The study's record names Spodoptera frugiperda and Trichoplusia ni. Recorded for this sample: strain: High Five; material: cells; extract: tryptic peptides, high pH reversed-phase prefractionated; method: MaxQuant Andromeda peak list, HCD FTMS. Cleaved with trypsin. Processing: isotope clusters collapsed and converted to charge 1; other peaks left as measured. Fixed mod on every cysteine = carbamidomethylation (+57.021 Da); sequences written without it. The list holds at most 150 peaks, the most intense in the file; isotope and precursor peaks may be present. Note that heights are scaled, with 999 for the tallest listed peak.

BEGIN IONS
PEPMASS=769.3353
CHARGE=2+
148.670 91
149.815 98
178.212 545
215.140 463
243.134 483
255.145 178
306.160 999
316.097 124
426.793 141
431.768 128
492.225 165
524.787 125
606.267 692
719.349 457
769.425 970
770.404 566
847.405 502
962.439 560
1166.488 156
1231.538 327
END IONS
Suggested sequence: IEEGM[Oxidation]DQINADMR
Conf.: 99%
PTMs: oxidation on M5 | Formula: C60H100N18O25S2 | Calculated monoisotopic mass: 1536.6548 Da | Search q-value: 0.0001 | Stretches of unproven order: I1-E2, G4-M5, A10-D11, M12-R13
What each peak is:
a2: 215.140
b2: 243.134
y2: 306.160
y4: 492.225
y5: 606.267
y6: 719.349
y7: 847.405
y8: 962.439
y10: 1166.488
y11-CH4SO: 1231.538